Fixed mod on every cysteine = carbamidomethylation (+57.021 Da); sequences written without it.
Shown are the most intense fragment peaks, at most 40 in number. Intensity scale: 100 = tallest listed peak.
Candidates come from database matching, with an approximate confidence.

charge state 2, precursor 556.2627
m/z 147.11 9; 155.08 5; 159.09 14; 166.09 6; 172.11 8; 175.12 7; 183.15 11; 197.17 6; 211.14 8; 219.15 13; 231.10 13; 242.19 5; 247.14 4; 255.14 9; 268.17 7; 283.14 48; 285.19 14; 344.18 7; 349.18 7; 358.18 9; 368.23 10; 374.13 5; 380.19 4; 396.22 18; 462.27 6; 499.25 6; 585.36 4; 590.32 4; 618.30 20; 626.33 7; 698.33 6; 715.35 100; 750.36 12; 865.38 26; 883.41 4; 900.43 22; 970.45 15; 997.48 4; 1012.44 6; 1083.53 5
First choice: VFDCQLSSR 99%
Mass error: -1.7 ppm; Intensity explained: 17%; Bond coverage: 7 of 8; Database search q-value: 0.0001; Source protein: Alpha-mannosidase 2 (Man2a1, P28494); Position in protein: 1078-1086; Organism: Rattus norvegicus; Precursor neutral mass: 1110.511 Da; Order not fixed by the main ion series: none
Explained peaks: y7 (865.38); a2 (219.15); y6 (750.36); y1 (175.12); y3 (349.18); y8 (1012.44); y4 (462.27); y5 (590.32); b2 (247.14)
Looks chimeric with: LPGQPPASMGR (2+), giving b2 (211.14); b3 (268.17); b4 (396.22); y6 (618.30); y7 (715.35); y9 (900.43); y10 (997.48)

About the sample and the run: Sample species: Rattus norvegicus. The sample: strain: Sprague-Dawley; material: liver; treatment: disulfiram; dose: 100 mg/kg body weight; medium: standard diet; time: 12 weeks. Cleaved with trypsin. Fragmentation was carried out by HCD, with Q Exactive as the instrument.